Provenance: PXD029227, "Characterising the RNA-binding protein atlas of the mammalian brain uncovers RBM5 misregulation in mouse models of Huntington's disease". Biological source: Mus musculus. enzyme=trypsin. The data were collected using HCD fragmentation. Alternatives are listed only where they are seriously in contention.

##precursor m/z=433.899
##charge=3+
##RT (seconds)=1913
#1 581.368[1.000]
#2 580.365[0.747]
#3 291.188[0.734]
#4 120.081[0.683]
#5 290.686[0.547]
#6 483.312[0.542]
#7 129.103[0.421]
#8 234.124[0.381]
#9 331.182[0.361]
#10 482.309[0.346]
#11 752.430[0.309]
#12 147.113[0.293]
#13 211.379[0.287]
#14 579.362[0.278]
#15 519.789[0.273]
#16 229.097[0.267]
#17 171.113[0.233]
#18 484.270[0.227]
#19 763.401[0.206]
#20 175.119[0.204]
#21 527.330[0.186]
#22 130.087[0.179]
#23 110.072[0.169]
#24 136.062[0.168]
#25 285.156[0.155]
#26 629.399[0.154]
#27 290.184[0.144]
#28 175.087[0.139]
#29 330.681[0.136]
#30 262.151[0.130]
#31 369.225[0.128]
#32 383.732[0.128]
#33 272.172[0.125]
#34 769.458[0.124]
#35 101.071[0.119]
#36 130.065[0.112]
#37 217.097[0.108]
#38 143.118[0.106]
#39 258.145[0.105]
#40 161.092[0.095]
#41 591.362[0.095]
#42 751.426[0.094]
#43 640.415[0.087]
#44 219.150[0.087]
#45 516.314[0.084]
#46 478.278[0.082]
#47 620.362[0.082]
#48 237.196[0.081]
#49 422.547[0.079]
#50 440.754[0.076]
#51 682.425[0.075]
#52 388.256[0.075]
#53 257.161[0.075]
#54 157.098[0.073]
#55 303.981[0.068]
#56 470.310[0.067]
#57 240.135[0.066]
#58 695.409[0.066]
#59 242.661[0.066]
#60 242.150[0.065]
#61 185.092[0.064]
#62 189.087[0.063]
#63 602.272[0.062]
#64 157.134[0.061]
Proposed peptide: NFASNHIQLQK
Confidence: 99%
Monoisotopic mass: 1298.6731 Da
Intensity explained: 27%
Cleavages seen: 8 of 10
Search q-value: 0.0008
From protein: Cytoplasmic polyadenylation element-binding protein 4 (Cpeb4, Q7TN98)
Position in protein: 337-347
Organism: Mus musculus
Neutral mass: 1298.675 Da
Order taken from the database: N1-F2, L9-Q10
Assignments:
m/z 101.071: imm(Q)
m/z 110.072: imm(H)
m/z 120.081: imm(F)
m/z 129.103: y(1)-H2O
m/z 130.087: y(1)-NH3
m/z 147.113: y(1)
m/z 234.124: a(2)
m/z 257.161: y(2)-H2O
m/z 258.145: y(2)-NH3
m/z 383.732: y(6)++
m/z 388.256: y(3)
m/z 440.754: y(7)++
m/z 484.270: y(8)++
m/z 516.314: y(4)
m/z 519.789: y(9)++
m/z 629.399: y(5)